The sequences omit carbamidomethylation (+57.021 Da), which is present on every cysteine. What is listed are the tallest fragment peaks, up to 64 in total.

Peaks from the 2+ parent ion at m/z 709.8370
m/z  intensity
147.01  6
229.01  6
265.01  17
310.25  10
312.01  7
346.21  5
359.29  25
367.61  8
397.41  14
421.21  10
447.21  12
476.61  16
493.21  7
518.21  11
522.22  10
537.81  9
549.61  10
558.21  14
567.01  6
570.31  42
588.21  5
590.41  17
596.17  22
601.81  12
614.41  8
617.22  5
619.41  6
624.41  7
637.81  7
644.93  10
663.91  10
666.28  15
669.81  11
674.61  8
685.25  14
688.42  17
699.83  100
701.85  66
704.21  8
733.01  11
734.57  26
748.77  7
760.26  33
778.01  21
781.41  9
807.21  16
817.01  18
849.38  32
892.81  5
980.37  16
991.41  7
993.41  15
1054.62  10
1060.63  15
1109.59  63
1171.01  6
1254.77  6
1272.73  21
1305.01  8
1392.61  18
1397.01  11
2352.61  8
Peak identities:
147.01,y1 +K
310.25,y2 +Y
570.31,y4 +ME
685.25,y5 +D
1060.63,y8 +YLV
588.21,y9^2 +D
359.29,b3 +RSD
522.22,b4 +Y
734.57,b6 +LV
849.38,b7 +D
980.37,b8 +M
1109.59,b9 +E
1272.73,b10 +Y
421.21,y3-H2O
617.22,b5-H2O
1254.77,b10-H2O
Possible identities:
#1 RSDYLVDMEYK (99%)
Molecular formula: C62H95N15O21S
Theoretical neutral mass: 1417.6548 Da
Mass error: +3.3 ppm
Matched intensity: 31%
Cleavages seen: 8 of 10
Protein match: Rubrerythrin domain-containing protein (dnm_056420, A0A975BQ45)
Residues: 79-89

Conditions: organism=Desulfonema magnum str. Montpellier. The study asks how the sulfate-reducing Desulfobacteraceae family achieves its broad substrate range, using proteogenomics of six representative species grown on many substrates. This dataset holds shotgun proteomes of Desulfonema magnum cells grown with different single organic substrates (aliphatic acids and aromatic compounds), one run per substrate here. Cell pellets lysed in urea/thiourea buffer, reduced, alkylated, in-solution trypsin digest (1 µg); nanoLC trap-column with 25 cm C18 column, 240 min gradient; captive spray ESI, amaZon speed ETD ion trap, positive mode, top-20 MS/MS. Conditions of this sample: material: cells; medium: succinate; extract: whole-cell lysate, in-solution tryptic digest (shotgun). Protease for the digest: trypsin. Mass spectrometer: Bruker Daltonics amaZon series. Fragment tolerance: 0.5 m/z.